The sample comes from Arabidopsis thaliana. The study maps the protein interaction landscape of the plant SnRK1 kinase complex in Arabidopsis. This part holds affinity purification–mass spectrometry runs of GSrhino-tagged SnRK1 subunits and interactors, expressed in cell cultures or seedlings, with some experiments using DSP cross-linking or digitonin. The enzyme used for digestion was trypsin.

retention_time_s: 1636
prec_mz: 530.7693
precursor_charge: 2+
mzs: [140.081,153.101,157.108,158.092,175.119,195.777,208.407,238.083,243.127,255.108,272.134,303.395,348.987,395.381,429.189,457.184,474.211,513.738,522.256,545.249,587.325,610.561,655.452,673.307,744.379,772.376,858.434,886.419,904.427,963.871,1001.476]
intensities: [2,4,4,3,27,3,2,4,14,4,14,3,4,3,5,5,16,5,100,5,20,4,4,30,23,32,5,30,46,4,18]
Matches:
1. RMGEAQVNR, very strong
Elemental formula: C41H73N17O14S | Error: -0.3 ppm | Intensity explained: 80% | Neutral mass: 1059.524 Da | Order taken from the database: M2-E4
Annotated peaks:
y1-H2O 157.108
y1-NH3 158.092
y1 175.119
y2-NH3 272.134
b4-NH3 457.184
b4 474.211
parent-NH3++ 522.256
b5 545.249
y5 587.325
b6 673.307
a7 744.379
b7 772.376
b8 886.419
y8 904.427